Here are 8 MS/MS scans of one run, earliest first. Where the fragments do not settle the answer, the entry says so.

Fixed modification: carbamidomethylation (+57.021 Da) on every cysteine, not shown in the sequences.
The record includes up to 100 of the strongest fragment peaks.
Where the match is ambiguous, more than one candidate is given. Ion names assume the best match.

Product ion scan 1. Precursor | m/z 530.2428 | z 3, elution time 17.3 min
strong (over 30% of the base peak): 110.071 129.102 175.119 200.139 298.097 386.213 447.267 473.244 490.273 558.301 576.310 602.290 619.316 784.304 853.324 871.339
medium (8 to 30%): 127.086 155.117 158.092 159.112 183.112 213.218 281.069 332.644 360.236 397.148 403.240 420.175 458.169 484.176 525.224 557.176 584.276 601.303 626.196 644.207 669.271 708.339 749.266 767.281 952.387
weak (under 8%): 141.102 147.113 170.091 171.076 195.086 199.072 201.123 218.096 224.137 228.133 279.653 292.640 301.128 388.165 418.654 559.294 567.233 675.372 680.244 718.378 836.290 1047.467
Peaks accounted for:
175.119  y1 +R
403.240  y3 +GK(carb)
490.273  y4 +S
619.316  y5 +E
718.378  y6 +V
228.133  b2 +NI
388.165  b3 +C
525.224  b4 +H
669.271  b6 +GS
784.304  b7 +D
871.339  b8 +S
158.092  y1-NH3
386.213  y3-NH3
473.244  y4-NH3
601.303  y5-H2O
602.290  y5-NH3
1047.467  y10-NH3
767.281  b7-NH3
853.324  b8-H2O
952.387  b9-H2O
200.139  a2
195.086  internal-HG
298.097  internal-CH
397.148  internal-HGSD
110.071  immonium H
Call: NICHGSDSVESGK(carb)R
Assignment confidence: 90%

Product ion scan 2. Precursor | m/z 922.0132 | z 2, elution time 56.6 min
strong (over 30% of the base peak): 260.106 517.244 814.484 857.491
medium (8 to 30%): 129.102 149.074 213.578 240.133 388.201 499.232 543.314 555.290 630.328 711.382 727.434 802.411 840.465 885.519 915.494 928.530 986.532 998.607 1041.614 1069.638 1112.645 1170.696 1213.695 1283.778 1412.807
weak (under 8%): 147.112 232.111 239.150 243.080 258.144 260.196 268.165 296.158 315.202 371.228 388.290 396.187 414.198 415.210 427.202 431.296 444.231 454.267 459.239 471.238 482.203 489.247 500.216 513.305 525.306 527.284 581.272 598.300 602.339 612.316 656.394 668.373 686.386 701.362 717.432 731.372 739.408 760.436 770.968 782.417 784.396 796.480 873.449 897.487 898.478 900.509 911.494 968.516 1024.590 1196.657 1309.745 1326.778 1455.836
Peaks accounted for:
147.112  y1 +K
260.196  y2 +I
431.296  y3 +K(carb)
760.436  y6 +PTM
857.491  y7 +P
928.530  y8 +A
1041.614  y9 +L
1112.645  y10 +A
1213.695  y11 +T
1326.778  y12 +I
1455.836  y13 +E
260.106  b2 +MQ
388.201  b3 +K
517.244  b4 +E
630.328  b5 +I
731.372  b6 +T
802.411  b7 +A
915.494  b8 +L
986.532  b9 +A
129.102  y1-H2O
840.465  y7-NH3
911.494  y8-NH3
1024.590  y9-NH3
1196.657  y11-NH3
1309.745  y12-NH3
243.080  b2-NH3
499.232  b4-H2O
500.216  b4-NH3
612.316  b5-H2O
784.396  b7-H2O
897.487  b8-H2O
898.478  b8-NH3
968.516  b9-H2O
232.111  a2
489.247  a4
240.133  internal-KE-H2O
258.144  internal-KE
296.158  internal-PPT
371.228  internal-KEI
427.202  internal-PPTM
598.300  internal-PPTMK(carb)
711.382  internal-PPTMK(carb)I
Call: MQKEITALAPPTMK(carb)IK
Assignment confidence: 85%

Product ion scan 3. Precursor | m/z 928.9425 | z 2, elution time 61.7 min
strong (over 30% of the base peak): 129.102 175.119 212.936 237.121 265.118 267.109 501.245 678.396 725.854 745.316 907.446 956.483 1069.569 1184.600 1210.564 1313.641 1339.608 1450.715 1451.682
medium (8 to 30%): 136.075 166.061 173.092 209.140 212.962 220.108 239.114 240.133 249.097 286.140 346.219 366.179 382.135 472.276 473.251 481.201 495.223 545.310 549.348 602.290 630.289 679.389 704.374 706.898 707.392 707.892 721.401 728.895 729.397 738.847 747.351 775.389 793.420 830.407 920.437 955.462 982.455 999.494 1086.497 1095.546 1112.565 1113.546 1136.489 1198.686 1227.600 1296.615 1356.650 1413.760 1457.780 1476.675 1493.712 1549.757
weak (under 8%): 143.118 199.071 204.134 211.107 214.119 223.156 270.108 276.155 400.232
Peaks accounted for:
175.119  y1 +R
346.219  y2 +K(carb)
721.401  y5 +EFV
999.494  y7 +YD
1112.565  y8 +I
1227.600  y9 +D
1356.650  y10 +E
1493.712  y11 +H
747.351  y11++
265.118  b2 +TY
501.245  b4 +VH
630.289  b5 +E
745.316  b6 +D
1136.489  b9 +IYD
704.374  y5-NH3
982.455  y7-NH3
1095.546  y8-NH3
1210.564  y9-NH3
1339.608  y10-NH3
1476.675  y11-NH3
738.847  y11-NH3++
237.121  a2
473.251  a4
602.290  a5
920.437  p-NH3++
366.179  internal-VHE
382.135  internal-HED
481.201  internal-VHED
495.223  internal-HEDI
136.075  immonium Y
Call: TYVHEDIYDEFVK(carb)R
Assignment confidence: 70%

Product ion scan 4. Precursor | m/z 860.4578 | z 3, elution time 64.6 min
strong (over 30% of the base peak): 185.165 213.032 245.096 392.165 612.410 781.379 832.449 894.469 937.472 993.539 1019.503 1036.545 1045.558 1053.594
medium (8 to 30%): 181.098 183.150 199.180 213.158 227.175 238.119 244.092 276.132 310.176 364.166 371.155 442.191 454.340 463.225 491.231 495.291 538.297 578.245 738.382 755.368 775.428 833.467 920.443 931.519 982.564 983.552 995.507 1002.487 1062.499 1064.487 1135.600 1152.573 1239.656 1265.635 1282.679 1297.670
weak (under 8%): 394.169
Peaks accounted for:
310.176  y2 +YK
538.297  y4 +GK(carb)
781.379  y6 +NE
937.472  y8 +GV
1036.545  y9 +V
1135.600  y10 +V
1282.679  y11 +F
454.340  b4
612.410  b6 +SA
982.564  b10
1053.594  b11 +A
1297.670  b13 +PM(ox)
920.443  y8-NH3
1019.503  y9-NH3
1265.635  y11-NH3
755.368  y13-NH3++
371.155  internal-PSAD
392.165  internal-PM(ox)F
442.191  internal-PSADA
491.231  internal-PM(ox)FV
Call: KVIISAPSADAPM(ox)FVVGVNEGK(carb)YK
Assignment confidence: 40%

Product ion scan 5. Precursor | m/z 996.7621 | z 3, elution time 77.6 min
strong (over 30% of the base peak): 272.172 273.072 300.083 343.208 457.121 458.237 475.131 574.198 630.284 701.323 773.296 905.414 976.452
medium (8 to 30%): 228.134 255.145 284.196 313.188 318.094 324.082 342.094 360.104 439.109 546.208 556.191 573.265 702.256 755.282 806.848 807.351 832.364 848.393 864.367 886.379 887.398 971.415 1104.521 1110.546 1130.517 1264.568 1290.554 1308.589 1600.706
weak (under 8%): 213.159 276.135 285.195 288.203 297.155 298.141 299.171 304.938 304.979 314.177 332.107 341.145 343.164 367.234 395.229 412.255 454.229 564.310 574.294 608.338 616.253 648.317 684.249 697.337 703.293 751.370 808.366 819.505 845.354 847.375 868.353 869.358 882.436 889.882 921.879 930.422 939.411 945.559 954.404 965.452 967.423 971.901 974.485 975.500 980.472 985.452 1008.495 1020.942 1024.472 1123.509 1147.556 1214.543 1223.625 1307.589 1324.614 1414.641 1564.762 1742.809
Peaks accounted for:
272.172  y2 +PR
343.208  y3 +A
458.237  y4 +D
573.265  y5 +D
630.284  y6 +G
701.323  y7 +A
848.393  y8 +F
905.414  y9 +G
976.452  y10 +A
1264.568  y12 +CK
806.848  y16++
864.367  y17++ +N(deam)
921.879  y18++ +D
971.415  y19++ +V
1020.942  y20++ +V
255.145  y2-NH3
887.398  y9-H2O
832.364  y17-CH4SO++
889.882  y18-CH4SO++
939.411  y19-CH4SO++
276.135  internal-AGF
284.196  internal-ALV
300.083  internal-DDS-H2O
318.094  internal-DDS
807.351  y16++ isotope
Call: CDDSDVAALVVDN(deam)GSGM(ox)CKAGFAGDDAPR picked at isotope +1
Assignment confidence: 90%

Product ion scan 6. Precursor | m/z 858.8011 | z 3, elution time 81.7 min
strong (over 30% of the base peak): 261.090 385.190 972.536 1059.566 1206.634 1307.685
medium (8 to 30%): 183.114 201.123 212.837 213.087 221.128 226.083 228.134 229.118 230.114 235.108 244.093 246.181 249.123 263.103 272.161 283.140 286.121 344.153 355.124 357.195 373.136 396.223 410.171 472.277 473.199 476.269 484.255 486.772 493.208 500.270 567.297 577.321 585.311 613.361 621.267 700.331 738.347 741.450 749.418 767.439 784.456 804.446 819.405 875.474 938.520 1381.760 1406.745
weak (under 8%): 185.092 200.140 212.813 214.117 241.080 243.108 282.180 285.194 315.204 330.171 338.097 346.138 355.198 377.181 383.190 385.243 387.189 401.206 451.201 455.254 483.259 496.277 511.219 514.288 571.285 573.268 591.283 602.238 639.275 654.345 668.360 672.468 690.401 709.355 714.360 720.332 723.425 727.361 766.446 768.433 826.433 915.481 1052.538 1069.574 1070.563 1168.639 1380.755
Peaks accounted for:
246.181  y2 +VK
476.269  y4 +TE
577.321  y5 +T
690.401  y6 +I
804.446  y7 +N
875.474  y8 +A
972.536  y9 +P
486.772  y9++
1059.566  y10 +S
1206.634  y11 +F
1307.685  y12 +T
654.345  y12++
1406.745  y13 +V
229.118  b2 +VE
330.171  b3 +T
387.189  b4 +G
500.270  b5 +I
613.361  b6 +L
784.456  b7 +K(carb)
938.520  b9 +PG
1069.574  b10 +M
1168.639  b11 +V
766.446  b7-H2O
767.439  b7-NH3
1052.538  b10-NH3
749.418  b14-H2O++
201.123  a2
472.277  a5
185.092  internal-SP
200.140  internal-NI-CO
221.128  internal-TF-CO
228.134  internal-NI
235.108  internal-FS
249.123  internal-TF
272.161  internal-TGI
283.140  internal-PAN
285.194  internal-LK(carb)
286.121  internal-PGM
385.190  internal-PGMV
385.243  internal-TGIL
396.223  internal-PANI
401.206  internal-ETGI
484.255  internal-PGMVV
Call: VETGILK(carb)PGMVVTFSPANITTEVK
Assignment confidence: 90%

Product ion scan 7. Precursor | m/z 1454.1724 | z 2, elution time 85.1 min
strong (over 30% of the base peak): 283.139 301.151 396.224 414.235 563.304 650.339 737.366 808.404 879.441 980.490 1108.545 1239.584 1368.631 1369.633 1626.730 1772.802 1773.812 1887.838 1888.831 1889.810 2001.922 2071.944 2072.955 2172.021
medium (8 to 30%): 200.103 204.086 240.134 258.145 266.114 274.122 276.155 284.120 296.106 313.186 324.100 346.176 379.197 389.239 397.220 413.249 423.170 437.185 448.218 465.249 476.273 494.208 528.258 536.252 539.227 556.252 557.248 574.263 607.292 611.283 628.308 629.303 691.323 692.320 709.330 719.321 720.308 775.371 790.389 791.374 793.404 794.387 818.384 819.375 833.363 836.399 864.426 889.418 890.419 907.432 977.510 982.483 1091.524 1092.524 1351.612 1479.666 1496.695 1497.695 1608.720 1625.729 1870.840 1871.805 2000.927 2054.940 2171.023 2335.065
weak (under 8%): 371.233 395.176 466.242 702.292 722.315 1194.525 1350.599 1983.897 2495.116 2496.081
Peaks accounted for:
276.155  y2 +EK
389.239  y3 +L
476.273  y4 +S
563.304  y5 +S
650.339  y6 +S
737.366  y7 +S
808.404  y8 +A
879.441  y9 +A
980.490  y10 +T
1108.545  y11 +Q
1239.584  y12 +M
1368.631  y13 +E
1496.695  y14 +Q
1625.729  y15 +E
1772.802  y16 +F
1887.838  y17 +D
2000.927  y18 +L
2071.944  y19 +A
2171.023  y20 +V
301.151  b2 +EK(carb)
414.235  b3 +L
574.263  b4 +C
836.399  b6 +YV
907.432  b7 +A
258.145  y2-H2O
371.233  y3-H2O
790.389  y8-H2O
791.374  y8-NH3
1091.524  y11-NH3
1351.612  y13-NH3
1479.666  y14-NH3
1608.720  y15-NH3
1983.897  y18-NH3
2054.940  y19-NH3
283.139  b2-H2O
284.120  b2-NH3
396.224  b3-H2O
556.252  b4-H2O
719.321  b5-H2O
720.308  b5-NH3
818.384  b6-H2O
819.375  b6-NH3
889.418  b7-H2O
890.419  b7-NH3
274.122  internal-LC
296.106  internal-CY-CO
324.100  internal-CY
423.170  internal-CYV
437.185  internal-LCY
494.208  internal-CYVA
536.252  internal-LCYV
1092.524  y11-NH3 isotope
1369.633  y13 isotope
1497.695  y14 isotope
1626.730  y15 isotope
1773.812  y16 isotope
1888.831  y17 isotope
2001.922  y18 isotope
2072.955  y19 isotope
Call: EK(carb)LCYVALDFEQEMQTAASSSSLEK
Assignment confidence: 90%

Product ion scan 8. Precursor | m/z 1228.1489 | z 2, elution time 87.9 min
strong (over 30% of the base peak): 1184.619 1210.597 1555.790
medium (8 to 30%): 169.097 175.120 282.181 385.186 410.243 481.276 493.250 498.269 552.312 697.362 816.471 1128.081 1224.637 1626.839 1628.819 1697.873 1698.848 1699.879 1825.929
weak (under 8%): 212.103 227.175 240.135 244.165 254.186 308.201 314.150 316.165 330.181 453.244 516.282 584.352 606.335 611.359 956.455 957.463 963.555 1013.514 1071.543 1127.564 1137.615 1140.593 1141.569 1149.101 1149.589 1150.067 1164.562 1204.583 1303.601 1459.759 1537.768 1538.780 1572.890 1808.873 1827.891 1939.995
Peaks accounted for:
175.120  y1 +R
493.250  y4 +FNG
606.335  y5 +I
816.471  y7 +PL
963.555  y8 +F
1137.615  y10 +SS
1224.637  y11 +S
1555.790  y14 +PSF
1626.839  y15 +A
1697.873  y16 +A
1825.929  y17 +Q
516.282  b5
1537.768  y14-H2O
1538.780  y14-NH3
1808.873  y17-NH3
330.181  b3-H2O
498.269  b5-H2O
611.359  b6-H2O
169.097  internal-PA
227.175  internal-LI
240.135  internal-AAP
282.181  internal-PAI
316.165  internal-FPA
410.243  internal-PAIQ
481.276  internal-PAIQA
552.312  internal-PAIQAA
Call: ISFPAIQAAPSFSSSFPLIFNGR picked at isotope +1
Assignment confidence: 98%

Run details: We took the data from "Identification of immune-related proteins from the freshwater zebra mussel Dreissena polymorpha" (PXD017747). The sample was prepared from Dreissena polymorpha. Enzymatic digestion was performed using trypsin. The instrument in this experiment was Q Exactive HF.